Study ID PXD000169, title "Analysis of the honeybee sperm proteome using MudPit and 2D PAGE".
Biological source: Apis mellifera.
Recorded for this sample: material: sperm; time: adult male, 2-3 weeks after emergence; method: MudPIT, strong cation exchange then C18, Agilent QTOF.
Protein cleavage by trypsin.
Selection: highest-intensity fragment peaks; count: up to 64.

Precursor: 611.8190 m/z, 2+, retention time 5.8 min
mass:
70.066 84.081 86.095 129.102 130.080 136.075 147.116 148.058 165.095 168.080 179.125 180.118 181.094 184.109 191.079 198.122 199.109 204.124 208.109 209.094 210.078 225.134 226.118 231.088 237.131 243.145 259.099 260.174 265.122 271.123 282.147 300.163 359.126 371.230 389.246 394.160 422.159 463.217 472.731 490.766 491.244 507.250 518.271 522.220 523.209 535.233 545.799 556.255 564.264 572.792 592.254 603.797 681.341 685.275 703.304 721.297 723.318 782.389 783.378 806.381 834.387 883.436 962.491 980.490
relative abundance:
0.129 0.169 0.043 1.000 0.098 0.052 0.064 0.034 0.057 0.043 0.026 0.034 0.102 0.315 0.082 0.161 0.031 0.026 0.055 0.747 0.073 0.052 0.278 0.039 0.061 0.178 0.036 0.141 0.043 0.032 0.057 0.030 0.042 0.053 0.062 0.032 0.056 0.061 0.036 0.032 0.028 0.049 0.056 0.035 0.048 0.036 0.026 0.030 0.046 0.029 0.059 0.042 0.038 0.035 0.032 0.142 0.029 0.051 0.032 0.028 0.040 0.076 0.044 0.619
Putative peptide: NKPTTYEEIK
Confidence: high
Molecular formula: C54H87N13O19
Precursor mass error: -0.5 ppm
Bonds covered: 7 of 9
Protein: glyceraldehyde-3-phosphate dehydrogenase (phosphorylating) (413924, A0A7M7GYR6)
Position in protein: 276-285
Cleavage: one end was not made by the enzyme
Order taken from the database: N1-K2, E8-I9
Explained peaks: 70.066 immonium P, 84.081 immonium K-NH3, 86.095 immonium L/I, 129.102 y1-H2O, 136.075 immonium Y, 147.116 y1, 225.134 b2-H2O, 226.118 b2-NH3, 243.145 b2, 371.230 y3-H2O, 389.246 y3, 394.160 internal TYE, 422.159 internal YEE, 463.217 internal PTTY, 490.766 y8^2+, 518.271 y4, 523.209 internal TYEE, 535.233 internal YEEI, 545.799 y9-H2O^2+, 592.254 internal PTTYE, 681.341 y5, 721.297 internal PTTYEE, 782.389 y6, 834.387 b7, 883.436 y7, 962.491 y8-H2O, 980.490 y8